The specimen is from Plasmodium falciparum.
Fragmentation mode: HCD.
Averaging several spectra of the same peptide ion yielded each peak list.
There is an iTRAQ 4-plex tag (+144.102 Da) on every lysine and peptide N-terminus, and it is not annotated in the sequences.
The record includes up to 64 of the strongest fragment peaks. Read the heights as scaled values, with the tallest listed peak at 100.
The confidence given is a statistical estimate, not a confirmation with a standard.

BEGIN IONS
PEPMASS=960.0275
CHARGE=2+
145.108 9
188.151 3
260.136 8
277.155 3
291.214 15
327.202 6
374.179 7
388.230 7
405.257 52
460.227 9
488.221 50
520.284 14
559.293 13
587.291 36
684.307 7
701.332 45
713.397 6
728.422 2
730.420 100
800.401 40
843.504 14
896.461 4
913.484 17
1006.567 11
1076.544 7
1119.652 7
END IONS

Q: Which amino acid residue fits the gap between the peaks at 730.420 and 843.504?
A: The two peaks differ by 113.084; this matches leucine or isoleucine (L/I), residue mass 113.084.

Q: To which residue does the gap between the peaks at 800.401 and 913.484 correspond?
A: The gap comes to 113.083. The residue that fits is leucine or isoleucine (L/I), residue mass 113.084.

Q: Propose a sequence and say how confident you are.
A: DNNVNVIYIPLDNK, very high, 99%

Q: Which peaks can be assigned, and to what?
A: 730.420 y5, 405.257 y2, 488.221 b3, 701.332 b5, 800.401 b6, 587.291 b4, 913.484 b7, 291.214 y1, 843.504 y6, 520.284 y3, 559.293 a4, 1006.567 y7, 460.227 a3, 145.108 tag ion, 260.136 b1, 1076.544 b8, 1119.652 y8, 684.307 b5-NH3, 388.230 y2-NH3, 374.179 b2, 713.397 y5-NH3, 327.202 int(NVI), 896.461 b7-NH3, 277.155 int(IY)